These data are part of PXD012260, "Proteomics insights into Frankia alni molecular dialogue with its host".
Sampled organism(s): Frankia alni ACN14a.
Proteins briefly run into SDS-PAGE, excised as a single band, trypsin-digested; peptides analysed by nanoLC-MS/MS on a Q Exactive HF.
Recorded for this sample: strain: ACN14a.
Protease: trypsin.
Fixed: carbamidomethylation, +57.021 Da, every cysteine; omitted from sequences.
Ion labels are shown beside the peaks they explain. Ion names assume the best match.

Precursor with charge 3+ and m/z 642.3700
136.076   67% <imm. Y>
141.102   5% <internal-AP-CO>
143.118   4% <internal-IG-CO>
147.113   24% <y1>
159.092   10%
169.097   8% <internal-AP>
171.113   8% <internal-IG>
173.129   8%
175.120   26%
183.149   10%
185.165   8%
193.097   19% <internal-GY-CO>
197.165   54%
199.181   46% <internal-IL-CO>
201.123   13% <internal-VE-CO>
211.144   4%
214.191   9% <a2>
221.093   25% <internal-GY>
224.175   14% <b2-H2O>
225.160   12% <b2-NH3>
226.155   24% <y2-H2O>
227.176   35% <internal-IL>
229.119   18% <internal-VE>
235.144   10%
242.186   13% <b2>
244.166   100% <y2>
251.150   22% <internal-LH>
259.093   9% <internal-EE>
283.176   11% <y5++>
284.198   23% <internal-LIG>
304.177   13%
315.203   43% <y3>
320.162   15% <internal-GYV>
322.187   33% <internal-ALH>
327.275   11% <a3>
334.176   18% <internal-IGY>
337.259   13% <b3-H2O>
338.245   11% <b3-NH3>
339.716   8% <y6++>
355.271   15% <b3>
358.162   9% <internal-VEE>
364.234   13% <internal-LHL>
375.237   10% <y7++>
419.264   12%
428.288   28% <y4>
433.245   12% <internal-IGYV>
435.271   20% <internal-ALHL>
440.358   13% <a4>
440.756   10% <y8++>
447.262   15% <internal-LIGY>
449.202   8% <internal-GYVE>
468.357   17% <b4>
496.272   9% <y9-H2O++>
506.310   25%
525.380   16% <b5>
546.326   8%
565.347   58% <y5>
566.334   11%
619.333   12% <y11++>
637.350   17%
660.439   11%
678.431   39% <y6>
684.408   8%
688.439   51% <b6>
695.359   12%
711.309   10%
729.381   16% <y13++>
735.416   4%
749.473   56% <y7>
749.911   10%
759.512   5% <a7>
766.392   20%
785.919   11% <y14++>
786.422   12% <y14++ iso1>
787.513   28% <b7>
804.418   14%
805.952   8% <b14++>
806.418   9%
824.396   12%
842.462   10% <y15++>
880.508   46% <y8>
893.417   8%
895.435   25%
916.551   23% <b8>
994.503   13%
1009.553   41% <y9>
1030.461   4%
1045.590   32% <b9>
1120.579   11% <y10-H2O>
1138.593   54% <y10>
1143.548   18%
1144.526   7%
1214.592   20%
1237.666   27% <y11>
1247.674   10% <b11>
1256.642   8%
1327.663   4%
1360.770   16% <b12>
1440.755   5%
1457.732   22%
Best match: KILIGYVEEMALHLAPK
Confidence in the match: 0.99
Alternatives: n/a
Elemental formula: C90H149N21O23S
Error: +1.3 ppm
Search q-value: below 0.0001
Protein: Carveol dehydrogenase (FRAAL0316, Q0RTV6)
Location: 178-194
Neutral mass: 1924.088 Da
Order not shown by the fragments: K1-I2